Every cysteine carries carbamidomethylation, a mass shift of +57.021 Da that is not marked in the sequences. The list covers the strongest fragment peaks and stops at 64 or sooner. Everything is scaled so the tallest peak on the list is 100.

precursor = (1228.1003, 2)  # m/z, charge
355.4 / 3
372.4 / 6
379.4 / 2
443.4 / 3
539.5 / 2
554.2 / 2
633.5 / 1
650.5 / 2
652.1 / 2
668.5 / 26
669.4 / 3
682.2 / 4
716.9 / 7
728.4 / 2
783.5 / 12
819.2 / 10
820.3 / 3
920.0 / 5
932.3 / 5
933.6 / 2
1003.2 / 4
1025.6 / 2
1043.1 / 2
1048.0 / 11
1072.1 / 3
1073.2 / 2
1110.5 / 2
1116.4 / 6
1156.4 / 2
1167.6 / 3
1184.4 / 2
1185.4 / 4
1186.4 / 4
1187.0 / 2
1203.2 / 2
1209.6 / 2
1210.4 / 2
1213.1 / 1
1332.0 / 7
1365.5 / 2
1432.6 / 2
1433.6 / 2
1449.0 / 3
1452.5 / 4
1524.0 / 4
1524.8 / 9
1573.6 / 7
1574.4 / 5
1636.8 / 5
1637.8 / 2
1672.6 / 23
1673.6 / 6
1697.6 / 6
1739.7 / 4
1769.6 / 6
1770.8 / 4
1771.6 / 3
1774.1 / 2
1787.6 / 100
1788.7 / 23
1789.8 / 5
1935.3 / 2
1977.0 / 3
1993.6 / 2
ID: (-17.03)-QLHCCHLASLQELVDPQAPQK
Estimated confidence: near certain, 99%
PTMs: cyclisation to pyroglutamate on the N-terminus | Mass error: +3.1 ppm | Intensity explained: 67% | Organism: Homo sapiens | Precursor neutral mass: 2454.186 Da | Order not shown by the fragments: Q1-H3, S9-L13, P16-Q17, P19-K21
Matched peaks:
355.4 / 3 ?
372.4 / 6 y3
379.4 / 2 ?
443.4 / 3 y4
539.5 / 2 ?
554.2 / 2 ?
633.5 / 1 ?
650.5 / 2 ?
652.1 / 2 ?
668.5 / 26 y6
669.4 / 3 y6 isotope
682.2 / 4 b5
716.9 / 7 ?
728.4 / 2 ?
783.5 / 12 y7
819.2 / 10 b6
820.3 / 3 b6 isotope
920.0 / 5 ?
932.3 / 5 b7
933.6 / 2 ?
1003.2 / 4 b8
1025.6 / 2 ?
1043.1 / 2 ?
1048.0 / 11 y18 2+
1072.1 / 3 ?
1073.2 / 2 ?
1110.5 / 2 ?
1116.4 / 6 ?
1156.4 / 2 ?
1167.6 / 3 ?
1184.4 / 2 ?
1185.4 / 4 b10-H2O
1186.4 / 4 b10-NH3
1187.0 / 2 ?
1203.2 / 2 ?
1209.6 / 2 ?
1210.4 / 2 ?
1213.1 / 1 ?
1332.0 / 7 ?
1365.5 / 2 ?
1432.6 / 2 ?
1433.6 / 2 ?
1449.0 / 3 ?
1452.5 / 4 ?
1524.0 / 4 ?
1524.8 / 9 ?
1573.6 / 7 b13
1574.4 / 5 ?
1636.8 / 5 y15
1637.8 / 2 y15 isotope
1672.6 / 23 b14
1673.6 / 6 b14 isotope
1697.6 / 6 ?
1739.7 / 4 ?
1769.6 / 6 b15-H2O
1770.8 / 4 ?
1771.6 / 3 ?
1774.1 / 2 ?
1787.6 / 100 b15
1788.7 / 23 b15 isotope
1789.8 / 5 ?
1935.3 / 2 ?
1977.0 / 3 ?
1993.6 / 2 ?

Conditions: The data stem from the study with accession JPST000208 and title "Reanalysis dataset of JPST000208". The sample originates from Homo sapiens. Experimental condition: material: cultured cells; health: colorectal cancer; mixed cell lines: SW480 (non-metastatic) and SW620 (metastatic). The proteins had been digested by trypsin. The peptides were measured on LTQ Orbitrap Velos. The fragment scans are low resolution (about ±0.5 m/z).